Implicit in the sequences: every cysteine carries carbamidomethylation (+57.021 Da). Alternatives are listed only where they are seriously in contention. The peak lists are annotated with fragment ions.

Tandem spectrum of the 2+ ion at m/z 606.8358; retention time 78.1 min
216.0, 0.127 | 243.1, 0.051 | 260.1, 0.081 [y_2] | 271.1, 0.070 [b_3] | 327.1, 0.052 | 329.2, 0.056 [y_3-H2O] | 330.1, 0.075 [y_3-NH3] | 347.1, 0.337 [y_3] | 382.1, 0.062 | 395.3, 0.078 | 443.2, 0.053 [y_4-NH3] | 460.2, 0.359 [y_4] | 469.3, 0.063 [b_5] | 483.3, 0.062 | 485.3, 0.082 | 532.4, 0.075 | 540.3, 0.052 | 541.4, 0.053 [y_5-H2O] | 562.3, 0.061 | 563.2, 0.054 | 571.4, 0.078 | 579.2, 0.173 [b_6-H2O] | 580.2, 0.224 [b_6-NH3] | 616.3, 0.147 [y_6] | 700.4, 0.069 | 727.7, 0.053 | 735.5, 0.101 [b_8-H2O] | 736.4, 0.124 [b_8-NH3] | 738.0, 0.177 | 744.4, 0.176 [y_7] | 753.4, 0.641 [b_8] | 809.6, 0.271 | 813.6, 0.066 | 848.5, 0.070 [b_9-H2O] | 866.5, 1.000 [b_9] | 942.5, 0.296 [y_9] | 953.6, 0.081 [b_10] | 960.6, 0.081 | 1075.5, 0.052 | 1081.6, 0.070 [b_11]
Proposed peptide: GVNPTQGVISQL 0.99
Mods: none
Formula: C52H89N15O18
Calculated monoisotopic mass: 1211.6510 Da
Precursor mass error: +5.0 ppm
Share of listed intensity explained: 73%
Backbone bonds with an ion: 7 of 11
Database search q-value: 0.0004
From protein: Uncharacterized protein (mhp493, Q600G2)
Residues: 36-47
Peptide ends: one end was not made by the enzyme

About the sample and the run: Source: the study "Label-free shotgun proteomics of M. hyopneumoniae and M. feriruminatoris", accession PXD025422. Species in the dataset: Mesomycoplasma hyopneumoniae 232 and Mycoplasma feriruminatoris. The proteins underwent trypsin digestion. Run on LTQ Orbitrap Velos, fragmented with CID. The fragment scans are low resolution (about ±0.5 m/z).